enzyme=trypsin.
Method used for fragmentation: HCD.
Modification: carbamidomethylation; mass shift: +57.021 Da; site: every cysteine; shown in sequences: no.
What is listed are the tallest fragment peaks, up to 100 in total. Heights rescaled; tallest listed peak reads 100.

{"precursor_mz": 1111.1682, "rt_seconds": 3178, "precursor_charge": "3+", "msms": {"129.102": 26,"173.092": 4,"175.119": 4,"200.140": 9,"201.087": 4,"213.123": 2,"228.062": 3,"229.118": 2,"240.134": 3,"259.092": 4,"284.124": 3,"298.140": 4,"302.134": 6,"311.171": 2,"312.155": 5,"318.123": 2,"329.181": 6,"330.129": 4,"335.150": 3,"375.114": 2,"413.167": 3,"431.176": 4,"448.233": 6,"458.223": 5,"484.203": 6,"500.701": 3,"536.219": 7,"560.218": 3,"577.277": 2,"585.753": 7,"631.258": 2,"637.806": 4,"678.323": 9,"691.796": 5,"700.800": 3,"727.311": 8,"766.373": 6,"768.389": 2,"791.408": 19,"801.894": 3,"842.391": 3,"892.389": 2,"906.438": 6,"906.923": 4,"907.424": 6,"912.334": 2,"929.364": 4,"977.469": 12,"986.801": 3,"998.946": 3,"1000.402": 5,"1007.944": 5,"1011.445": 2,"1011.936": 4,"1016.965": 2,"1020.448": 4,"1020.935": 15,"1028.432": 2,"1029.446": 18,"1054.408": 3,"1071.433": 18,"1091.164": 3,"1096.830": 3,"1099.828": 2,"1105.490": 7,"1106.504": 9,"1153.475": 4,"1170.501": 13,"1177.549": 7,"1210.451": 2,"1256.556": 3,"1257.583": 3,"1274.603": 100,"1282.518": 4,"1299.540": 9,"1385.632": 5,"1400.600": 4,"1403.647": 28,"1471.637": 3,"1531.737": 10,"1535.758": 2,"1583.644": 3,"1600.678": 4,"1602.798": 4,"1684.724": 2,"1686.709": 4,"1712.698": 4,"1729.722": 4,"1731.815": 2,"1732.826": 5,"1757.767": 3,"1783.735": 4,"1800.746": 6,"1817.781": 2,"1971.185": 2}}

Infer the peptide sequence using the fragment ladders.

With a charge of 3+, the precursor at m/z 1111.1682 amounts to 3330.483 Da as a neutral molecule.

Reading the y ions from the C-terminus, with water plus a proton (19.018) as the start:
y1 175.119: +156.101 = R
y2 335.150: +160.031 = C(+57.02)
y3 448.233: +113.083 = L/I
y4 577.277: +129.044 = E
y5 678.323: +101.046 = T
y6 791.408: +113.085 = L/I
y7 906.438: +115.030 = D
y8 977.469: +71.031 = A
y9 1106.504: +129.035 = E
y10 1177.549: +71.045 = A
y11 1274.603: +97.054 = P
y12 1403.647: +129.044 = E
y13 1531.737: +128.090 = K
y15 1731.815: +200.078 = a gap that fits A + E (order open)
Last y ion to MH+: 1599.68 = an unassigned stretch

b series read N-terminus first; origin at a proton (1.007):
b ion 375.114: +374.107 = an unassigned stretch
b ion 929.364: +554.250 = an unassigned stretch
b ion 1000.402: +71.038 = A
b ion 1071.433: +71.031 = A
b ion 1170.501: +99.068 = V
b ion 1299.540: +129.039 = E
b ion 1400.600: +101.060 = T
b ion 1471.637: +71.037 = A
b ion 1600.678: +129.041 = E
b ion 1729.722: +129.044 = E
b ion 1800.746: +71.024 = A

These steps get as far as {374.107}{554.250}AAVETAEEAKEPAEADLTELCR, leaving the gaps open. Leu and Ile weigh the same, so both are written L.

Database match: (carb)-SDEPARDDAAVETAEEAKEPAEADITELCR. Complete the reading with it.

374.107 = (carb)-SDE (calculated 374.107)
554.250 = PARDD (calculated 554.245)
The peptide's calculated mass is 3330.479 Da.

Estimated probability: 99%
Fragment ions: 173.09 internal TA; 175.12 y1; 200.14 internal AK; 201.09 internal AE; 228.06 b2-H2O; 229.12 internal VE; 259.09 internal EE; 284.12 internal ETA-H2O; 298.14 internal EPA; 302.13 internal ETA; 311.17 internal EAK-H2O; 318.12 y2-NH3; 329.18 internal EAK; 330.13 internal AEE; 335.15 y2; 375.11 b3; 413.17 internal DEPA; 431.18 internal ETAE; 448.23 y3; 458.22 internal EEAK; 484.20 internal PAEAD; 500.70 b9++; 536.22 b10++; 577.28 y4; 585.75 b11++; 637.81 y11++; 678.32 y5; 691.80 b13-H2O++; 700.80 b13++; 727.31 b14-H2O++; 766.37 y13++; 791.41 y6; 801.89 y14++; 906.44 y7; 912.33 b8-NH3; 929.36 b8; 977.47 y8; 1000.40 b9; 1016.97 y18++; 1020.45 b19-H2O++; 1020.94 b19-NH3++; 1029.45 b19++; 1054.41 b10-NH3; 1071.43 b10; 1105.49 parent-NH3+++; 1106.50 y9; 1153.48 b11-NH3; 1170.50 b11; 1177.55 y10; 1257.58 y11-NH3; 1274.60 y11; 1282.52 b12-NH3; 1299.54 b12; 1385.63 y12-H2O; 1400.60 b13; 1403.65 y12; 1471.64 b14; 1531.74 y13; 1583.64 b15-NH3; 1600.68 b15; 1602.80 y14; 1712.70 b16-NH3; 1729.72 b16; 1731.82 y15; 1732.83 y15 13C; 1783.74 b17-NH3; 1800.75 b17